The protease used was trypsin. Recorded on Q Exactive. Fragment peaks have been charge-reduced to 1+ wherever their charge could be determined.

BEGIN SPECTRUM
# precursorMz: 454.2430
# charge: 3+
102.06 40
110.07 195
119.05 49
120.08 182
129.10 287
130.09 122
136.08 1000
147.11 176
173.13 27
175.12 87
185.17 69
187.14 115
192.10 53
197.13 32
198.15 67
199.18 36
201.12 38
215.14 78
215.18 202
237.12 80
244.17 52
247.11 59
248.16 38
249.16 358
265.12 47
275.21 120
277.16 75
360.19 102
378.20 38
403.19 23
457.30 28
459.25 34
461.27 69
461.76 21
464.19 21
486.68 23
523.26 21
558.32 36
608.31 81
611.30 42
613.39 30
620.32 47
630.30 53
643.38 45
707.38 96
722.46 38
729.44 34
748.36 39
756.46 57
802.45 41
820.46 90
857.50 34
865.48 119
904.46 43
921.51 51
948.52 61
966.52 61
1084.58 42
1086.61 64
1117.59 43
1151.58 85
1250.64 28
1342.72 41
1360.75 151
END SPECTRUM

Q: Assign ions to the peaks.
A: 129.10 -> y1-H2O | 130.09 -> y1-NH3 | 136.08 -> imm. Y | 147.11 -> y1 | 187.14 -> int TL-CO | 197.13 -> int TL-H2O | 215.14 -> int TL | 237.12 -> int YT-CO | 247.11 -> int YT-H2O | 249.16 -> a2 | 265.12 -> int YT | 275.21 -> y2 | 277.16 -> b2 | 360.19 -> int LYT-H2O | 378.20 -> int LYT | 523.26 -> b4-H2O | 608.31 -> y5 | 643.38 -> y6-CH4SO | 707.38 -> y6 | 756.46 -> y7-CH4SO | 802.45 -> y7-H2O | 820.46 -> y7 | 921.51 -> y8 | 1084.58 -> y9

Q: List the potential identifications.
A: YLYTLVM(ox)ADKK
Posterior probability: 99%
Other possibilities: none found

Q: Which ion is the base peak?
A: m/z: 136.08 | Ion: imm. Y | Description: the immonium ion of tyrosine